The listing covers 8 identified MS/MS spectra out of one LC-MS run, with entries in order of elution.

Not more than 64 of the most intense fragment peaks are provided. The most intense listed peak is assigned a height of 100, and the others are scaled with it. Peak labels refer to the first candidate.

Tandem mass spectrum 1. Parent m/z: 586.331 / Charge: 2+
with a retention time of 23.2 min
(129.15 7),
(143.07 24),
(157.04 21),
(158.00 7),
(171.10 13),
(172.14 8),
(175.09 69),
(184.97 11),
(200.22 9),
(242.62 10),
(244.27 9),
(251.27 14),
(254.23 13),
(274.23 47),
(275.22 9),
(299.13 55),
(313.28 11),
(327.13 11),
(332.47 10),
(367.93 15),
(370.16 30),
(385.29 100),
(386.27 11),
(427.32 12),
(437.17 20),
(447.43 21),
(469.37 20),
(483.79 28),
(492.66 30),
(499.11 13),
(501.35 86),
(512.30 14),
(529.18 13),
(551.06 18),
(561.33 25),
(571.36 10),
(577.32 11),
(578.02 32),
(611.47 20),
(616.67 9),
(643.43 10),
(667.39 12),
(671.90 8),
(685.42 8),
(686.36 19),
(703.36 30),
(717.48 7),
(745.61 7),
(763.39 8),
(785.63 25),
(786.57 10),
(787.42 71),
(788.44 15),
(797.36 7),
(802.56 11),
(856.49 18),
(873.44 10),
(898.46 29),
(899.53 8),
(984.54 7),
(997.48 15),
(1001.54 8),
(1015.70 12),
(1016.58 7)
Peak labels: {"175.09": "y1", "703.36": "y6", "802.56": "y7", "873.44": "y8", "437.17": "y8++", "1001.54": "y9", "551.06": "y10++", "171.10": "b2", "299.13": "b3", "370.16": "b4", "469.37": "b5", "997.48": "b10", "157.04": "y1-H2O", "313.28": "y2-H2O", "686.36": "y6-NH3", "984.54": "y9-NH3", "143.07": "a2", "501.35": "y4 or y9++", "577.32": "precursor-H2O++"}
Assignment: AVQAVSDAVRR
ID confidence: 0.99
Mods: none | Taxon: Mycolicibacterium smegmatis | Observed mass: 1170.647 Da

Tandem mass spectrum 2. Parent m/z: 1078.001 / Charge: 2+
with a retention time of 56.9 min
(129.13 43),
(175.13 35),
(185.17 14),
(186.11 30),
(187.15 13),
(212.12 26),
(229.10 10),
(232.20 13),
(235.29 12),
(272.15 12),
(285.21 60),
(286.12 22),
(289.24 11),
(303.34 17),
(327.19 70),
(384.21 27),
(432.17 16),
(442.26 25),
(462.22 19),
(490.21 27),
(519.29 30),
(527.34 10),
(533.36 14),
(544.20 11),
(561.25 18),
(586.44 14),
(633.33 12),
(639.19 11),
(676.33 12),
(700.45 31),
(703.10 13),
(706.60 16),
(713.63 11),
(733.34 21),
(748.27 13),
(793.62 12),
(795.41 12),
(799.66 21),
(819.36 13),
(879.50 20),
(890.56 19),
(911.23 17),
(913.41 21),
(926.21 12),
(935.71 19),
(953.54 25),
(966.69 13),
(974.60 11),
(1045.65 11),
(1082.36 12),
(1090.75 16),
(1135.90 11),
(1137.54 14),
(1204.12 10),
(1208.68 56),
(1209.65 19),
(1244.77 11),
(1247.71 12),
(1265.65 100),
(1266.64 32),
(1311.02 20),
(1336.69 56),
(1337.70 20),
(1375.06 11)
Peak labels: {"175.13": "y1", "303.34": "y2", "432.17": "y3", "519.29": "y4", "733.34": "y6", "953.54": "y8", "1208.68": "y11", "1265.65": "y12", "633.33": "y12++", "1336.69": "y13", "913.41": "y17++", "819.36": "b7", "890.56": "b8", "285.21": "y2-H2O", "879.50": "y7-NH3", "1209.65": "y11 isotope", "1266.64": "y12 isotope", "1337.70": "y13 isotope"}
Assignment: ITDPNDYAGPGTGYTLSEQR
ID confidence: 0.99
Mods: none | Observed mass: 2153.987 Da

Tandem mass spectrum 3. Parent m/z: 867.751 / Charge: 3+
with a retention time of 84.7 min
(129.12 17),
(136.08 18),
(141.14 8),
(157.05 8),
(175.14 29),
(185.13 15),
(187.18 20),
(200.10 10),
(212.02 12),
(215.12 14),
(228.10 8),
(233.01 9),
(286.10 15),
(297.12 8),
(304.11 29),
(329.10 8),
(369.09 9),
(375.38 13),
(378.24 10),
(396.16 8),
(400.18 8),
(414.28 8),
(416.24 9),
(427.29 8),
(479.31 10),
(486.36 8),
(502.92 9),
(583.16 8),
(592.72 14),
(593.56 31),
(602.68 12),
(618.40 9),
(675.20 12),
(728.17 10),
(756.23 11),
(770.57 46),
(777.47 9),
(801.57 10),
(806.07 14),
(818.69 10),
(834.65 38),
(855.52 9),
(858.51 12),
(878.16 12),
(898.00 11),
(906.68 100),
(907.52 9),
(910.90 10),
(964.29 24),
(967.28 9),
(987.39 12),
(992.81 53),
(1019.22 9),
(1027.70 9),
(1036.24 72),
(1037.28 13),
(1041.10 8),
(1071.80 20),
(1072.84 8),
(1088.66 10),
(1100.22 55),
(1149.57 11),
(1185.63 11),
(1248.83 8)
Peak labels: {"175.14": "y1", "479.31": "y8++", "1185.63": "y10", "593.56": "y10++", "770.57": "y14++", "806.07": "y15++", "834.65": "y16++", "878.16": "y17++", "906.68": "y18++", "964.29": "y19++", "992.81": "y20++", "1036.24": "y21++", "1071.80": "y22++", "1100.22": "y23++", "1149.57": "y24++", "304.11": "b3", "618.40": "b7", "675.20": "b8", "157.05": "y1-H2O", "286.10": "b3-H2O"}
Assignment: TSDVGASGDGSGAPAADLDEEIRAALR
ID confidence: 0.99
Mods: none | Observed mass: 2600.231 Da

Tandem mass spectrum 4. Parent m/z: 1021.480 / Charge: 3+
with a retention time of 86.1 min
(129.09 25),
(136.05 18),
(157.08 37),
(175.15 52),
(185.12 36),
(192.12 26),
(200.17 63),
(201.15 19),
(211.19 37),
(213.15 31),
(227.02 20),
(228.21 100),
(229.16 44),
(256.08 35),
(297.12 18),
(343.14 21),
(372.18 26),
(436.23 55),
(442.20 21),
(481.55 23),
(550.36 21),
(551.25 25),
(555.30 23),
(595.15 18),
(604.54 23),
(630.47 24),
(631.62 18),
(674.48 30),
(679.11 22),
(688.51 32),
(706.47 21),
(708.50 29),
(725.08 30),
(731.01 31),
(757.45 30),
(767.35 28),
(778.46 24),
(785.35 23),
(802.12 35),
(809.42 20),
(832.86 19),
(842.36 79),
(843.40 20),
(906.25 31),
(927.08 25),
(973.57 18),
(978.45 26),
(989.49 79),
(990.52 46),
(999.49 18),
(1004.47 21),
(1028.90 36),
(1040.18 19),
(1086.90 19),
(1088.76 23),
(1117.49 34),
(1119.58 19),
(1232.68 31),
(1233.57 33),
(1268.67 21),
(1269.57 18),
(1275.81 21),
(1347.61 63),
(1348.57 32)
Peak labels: {"175.15": "y1", "436.23": "y3", "551.25": "y4", "785.35": "y6", "842.36": "y7", "989.49": "y8", "1117.49": "y9", "1232.68": "y10", "1347.61": "y11", "674.48": "y11++", "228.21": "b2", "778.46": "b8", "731.01": "b15++", "973.57": "b20++", "157.08": "y1-H2O", "767.35": "y6-H2O", "297.12": "b3-H2O", "757.45": "b16-H2O++", "200.17": "a2", "802.12": "b17++ or y14++", "843.40": "y7 isotope", "990.52": "y8 isotope", "1348.57": "y11 isotope"}
Assignment: NLSPHGGDKPTGDLAAAIDDQFGSFDNFR
ID confidence: 0.99
Mods: none | Taxon: Mycolicibacterium smegmatis | Observed mass: 3061.418 Da

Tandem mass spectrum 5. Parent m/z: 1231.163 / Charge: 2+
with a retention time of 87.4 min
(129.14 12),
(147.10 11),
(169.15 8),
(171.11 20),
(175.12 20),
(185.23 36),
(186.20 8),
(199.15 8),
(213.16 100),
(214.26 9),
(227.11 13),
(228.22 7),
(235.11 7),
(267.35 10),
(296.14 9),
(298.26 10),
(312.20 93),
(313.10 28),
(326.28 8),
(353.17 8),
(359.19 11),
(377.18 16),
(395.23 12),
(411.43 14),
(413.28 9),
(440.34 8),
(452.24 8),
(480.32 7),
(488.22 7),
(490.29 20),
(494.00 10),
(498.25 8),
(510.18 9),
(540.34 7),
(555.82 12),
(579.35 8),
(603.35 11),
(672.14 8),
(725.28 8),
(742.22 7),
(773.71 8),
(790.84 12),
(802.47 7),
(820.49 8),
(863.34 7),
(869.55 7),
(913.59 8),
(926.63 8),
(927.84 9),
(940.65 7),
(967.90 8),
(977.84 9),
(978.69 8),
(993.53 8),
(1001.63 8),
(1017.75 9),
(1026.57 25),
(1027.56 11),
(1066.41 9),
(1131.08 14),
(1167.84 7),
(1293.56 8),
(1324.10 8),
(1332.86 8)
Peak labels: {"147.10": "y1", "377.18": "y3", "603.35": "y5", "869.55": "y16++", "213.16": "b2", "312.20": "b3", "411.43": "b4", "129.14": "y1-H2O", "359.19": "y3-H2O", "1293.56": "y11-NH3", "185.23": "a2", "480.32": "a5", "490.29": "y4 or b5-H2O"}
Assignment: LVVVPESVGSSPDDLHNLLITEK
ID confidence: 0.90
Mods: none | Taxon: Mycolicibacterium smegmatis | Observed mass: 2460.311 Da

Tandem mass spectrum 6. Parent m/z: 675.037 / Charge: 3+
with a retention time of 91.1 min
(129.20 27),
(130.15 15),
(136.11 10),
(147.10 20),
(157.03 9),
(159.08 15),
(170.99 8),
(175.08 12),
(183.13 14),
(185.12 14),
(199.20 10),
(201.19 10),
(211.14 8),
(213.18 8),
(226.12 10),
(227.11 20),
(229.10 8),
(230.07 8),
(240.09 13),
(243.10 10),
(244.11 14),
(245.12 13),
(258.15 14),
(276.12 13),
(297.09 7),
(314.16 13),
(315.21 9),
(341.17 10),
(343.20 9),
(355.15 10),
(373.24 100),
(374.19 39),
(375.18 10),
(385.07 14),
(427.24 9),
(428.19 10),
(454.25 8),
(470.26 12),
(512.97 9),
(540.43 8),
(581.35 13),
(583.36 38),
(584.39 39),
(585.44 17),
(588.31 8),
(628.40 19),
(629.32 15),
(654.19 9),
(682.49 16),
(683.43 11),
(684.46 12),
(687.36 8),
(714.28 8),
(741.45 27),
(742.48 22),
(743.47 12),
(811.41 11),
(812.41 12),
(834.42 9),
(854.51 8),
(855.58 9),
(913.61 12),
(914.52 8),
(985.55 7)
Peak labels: {"147.10": "y1", "276.12": "y2", "373.24": "y3", "583.36": "y5", "682.49": "y6", "811.41": "y7", "244.11": "b2", "428.19": "b4", "628.40": "b6", "741.45": "b7", "854.51": "b8", "258.15": "y2-H2O", "226.12": "b2-H2O", "227.11": "b2-NH3", "297.09": "b3-H2O"}
Assignment: DKAIEALLEQTEVPLPEK
ID confidence: 0.99
Mods: none | Taxon: Mycolicibacterium smegmatis | Observed mass: 2022.089 Da

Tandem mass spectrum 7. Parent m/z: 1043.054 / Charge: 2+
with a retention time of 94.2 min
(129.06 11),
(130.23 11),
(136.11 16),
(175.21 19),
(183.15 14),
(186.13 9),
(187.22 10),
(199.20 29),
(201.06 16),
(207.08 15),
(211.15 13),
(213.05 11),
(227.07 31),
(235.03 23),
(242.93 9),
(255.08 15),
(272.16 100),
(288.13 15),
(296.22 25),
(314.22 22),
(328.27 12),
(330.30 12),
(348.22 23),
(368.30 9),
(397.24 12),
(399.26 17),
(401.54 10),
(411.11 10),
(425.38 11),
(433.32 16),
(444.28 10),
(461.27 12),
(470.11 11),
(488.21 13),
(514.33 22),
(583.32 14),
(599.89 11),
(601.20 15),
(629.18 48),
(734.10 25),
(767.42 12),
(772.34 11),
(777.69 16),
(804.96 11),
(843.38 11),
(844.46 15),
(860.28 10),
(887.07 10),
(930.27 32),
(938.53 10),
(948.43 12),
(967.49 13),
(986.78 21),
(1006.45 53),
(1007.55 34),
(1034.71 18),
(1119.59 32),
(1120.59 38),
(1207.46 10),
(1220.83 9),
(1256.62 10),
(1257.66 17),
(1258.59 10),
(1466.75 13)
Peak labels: {"175.21": "y1", "272.16": "y2", "772.34": "y6", "843.38": "y7", "1006.45": "y8", "1119.59": "y9", "1256.62": "y10", "629.18": "y10++", "1466.75": "y12", "734.10": "y12++", "930.27": "y16++", "986.78": "y17++", "227.07": "b2", "314.22": "b3", "461.27": "b4", "296.22": "b3-H2O", "199.20": "a2", "433.32": "a4", "938.53": "a9", "514.33": "y4 or b5-H2O", "136.11": "imm(Y)", "1007.55": "y8 isotope"}
Assignment: LLSFASPLHLYAEEIEPR
ID confidence: 0.99
Mods: none | Taxon: Mycolicibacterium smegmatis | Observed mass: 2084.093 Da

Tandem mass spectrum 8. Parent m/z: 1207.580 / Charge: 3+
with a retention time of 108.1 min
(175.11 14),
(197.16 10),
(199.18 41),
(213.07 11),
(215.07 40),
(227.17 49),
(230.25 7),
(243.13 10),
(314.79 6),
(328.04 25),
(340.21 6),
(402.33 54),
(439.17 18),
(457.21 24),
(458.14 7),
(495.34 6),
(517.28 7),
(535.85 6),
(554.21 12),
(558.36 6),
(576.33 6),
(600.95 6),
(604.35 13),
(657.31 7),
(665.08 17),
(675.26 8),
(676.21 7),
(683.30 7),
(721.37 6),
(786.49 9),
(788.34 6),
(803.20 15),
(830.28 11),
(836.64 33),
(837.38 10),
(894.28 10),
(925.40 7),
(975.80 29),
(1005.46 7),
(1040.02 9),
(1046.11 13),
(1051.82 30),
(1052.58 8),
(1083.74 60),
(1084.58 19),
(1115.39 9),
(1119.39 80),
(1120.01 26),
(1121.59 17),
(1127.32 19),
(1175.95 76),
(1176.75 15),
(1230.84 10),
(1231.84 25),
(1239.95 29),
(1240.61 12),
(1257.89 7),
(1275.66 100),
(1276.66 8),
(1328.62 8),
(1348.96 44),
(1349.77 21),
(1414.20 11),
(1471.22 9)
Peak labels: {"175.11": "y1", "402.33": "y3", "517.28": "y4", "1328.62": "y11", "665.08": "y11++", "894.28": "y15++", "1040.02": "y17++", "1083.74": "y18++", "1119.39": "y19++", "1175.95": "y20++", "1239.95": "y21++", "1348.96": "y23++", "1051.82": "y27+++", "1127.32": "y29+++", "243.13": "b2", "340.21": "b3", "925.40": "b8", "1230.84": "y21-H2O++", "215.07": "a2", "1115.39": "a10", "836.64": "b15++ or y14++", "975.80": "y16++ or b17++"}
Assignment: ELPEPDDEFAQLASEYDTIEELRNSLVDQVR
ID confidence: 0.99
Mods: none | Taxon: Mycolicibacterium smegmatis | Observed mass: 3619.718 Da

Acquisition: Taxonomy: Mycolicibacterium smegmatis. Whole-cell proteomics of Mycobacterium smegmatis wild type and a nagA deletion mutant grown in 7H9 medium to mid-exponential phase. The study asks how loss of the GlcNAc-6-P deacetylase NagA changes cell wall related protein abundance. Experimental condition: material: whole cells; medium: Middlebrook 7H9; time: mid-exponential phase (OD600 0.8); genotype: wild type. Protease for the digest: trypsin. Spectra were acquired on Orbitrap Fusion. Fragments were measured at unit resolution, so match them within 0.5 m/z.